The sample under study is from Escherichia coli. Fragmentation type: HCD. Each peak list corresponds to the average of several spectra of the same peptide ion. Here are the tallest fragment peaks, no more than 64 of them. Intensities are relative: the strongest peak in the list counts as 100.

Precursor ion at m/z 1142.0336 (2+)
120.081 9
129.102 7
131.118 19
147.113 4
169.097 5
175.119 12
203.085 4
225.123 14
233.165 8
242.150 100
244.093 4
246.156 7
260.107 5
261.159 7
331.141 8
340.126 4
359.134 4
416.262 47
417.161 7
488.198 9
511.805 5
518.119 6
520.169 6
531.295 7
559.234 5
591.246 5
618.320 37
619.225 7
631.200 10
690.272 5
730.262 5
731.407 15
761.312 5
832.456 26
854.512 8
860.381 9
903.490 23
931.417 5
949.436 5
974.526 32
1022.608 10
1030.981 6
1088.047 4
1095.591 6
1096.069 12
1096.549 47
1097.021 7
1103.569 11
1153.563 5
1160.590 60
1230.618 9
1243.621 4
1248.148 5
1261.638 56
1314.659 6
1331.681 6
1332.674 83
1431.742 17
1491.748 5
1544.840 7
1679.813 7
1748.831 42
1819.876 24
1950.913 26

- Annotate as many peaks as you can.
  y1 +R 175.119, y2 +A 246.156, y4 +GL 416.262, y6 +SD 618.320, y7 +I 731.407, y8 +T 832.456, y9 +A 903.490, y10 +A 974.526, y11 +E 1103.569, y12 +G 1160.590, y13 +T 1261.638, y14 +A 1332.674, b2 +IQ 242.150, y13-H2O 1243.621, y14-H2O 1314.659, b2-NH3 225.123, internal MA 203.085, internal QM 260.107, internal QMA 331.141

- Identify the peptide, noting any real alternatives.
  {"IQMACC[Carbamidomethyl]LMATGEAATISDGLAR": 0.99}

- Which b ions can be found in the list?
  b2.

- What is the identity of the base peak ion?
  m/z 242.150 is due to b2, that is, the first 2 residues (IQ), charge 1+.

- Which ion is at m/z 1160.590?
  m/z 1160.590 is identified as y12, representing the last 12 residues (GEAATISDGLAR), charge 1+.